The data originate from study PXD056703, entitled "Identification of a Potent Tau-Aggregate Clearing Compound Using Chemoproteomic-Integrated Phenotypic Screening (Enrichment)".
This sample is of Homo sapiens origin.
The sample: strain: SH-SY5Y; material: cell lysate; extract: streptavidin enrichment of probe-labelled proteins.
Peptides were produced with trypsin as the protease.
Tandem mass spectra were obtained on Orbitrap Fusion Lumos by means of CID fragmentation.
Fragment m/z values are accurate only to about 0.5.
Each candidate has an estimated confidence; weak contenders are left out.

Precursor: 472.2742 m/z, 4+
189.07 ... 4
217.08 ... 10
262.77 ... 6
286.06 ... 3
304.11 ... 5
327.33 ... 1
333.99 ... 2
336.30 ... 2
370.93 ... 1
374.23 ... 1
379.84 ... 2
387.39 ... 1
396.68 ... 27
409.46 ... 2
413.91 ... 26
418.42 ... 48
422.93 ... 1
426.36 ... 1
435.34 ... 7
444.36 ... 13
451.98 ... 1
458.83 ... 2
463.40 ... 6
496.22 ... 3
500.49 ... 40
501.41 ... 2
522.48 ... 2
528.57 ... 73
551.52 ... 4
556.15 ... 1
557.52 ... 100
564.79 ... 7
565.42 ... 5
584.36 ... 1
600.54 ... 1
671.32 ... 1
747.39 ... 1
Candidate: SESPK[+229.1629]EPEQLRK[+229.1629]
Reliability: firm, 99%
PTMs: a TMT 6/10/11-plex tag on K5 and a TMT 6/10/11-plex tag on K12
Formula: C76[13C]8H142N20[15N]2O26
Precursor mass error: +0.1 ppm
Intensity explained: 63%
Bond coverage: 5 of 11
Fragment annotation:
  189.07 a_2+
  217.08 b_2+
  286.06 b_3-H2O+
  304.11 b_3+
  435.34 b_6-H2O++
  444.36 b_6++
  496.22 y_8+++
  500.49 y_6++
  528.57 y_9+++
  557.52 b_8++ or y_10+++
  564.79 y_7++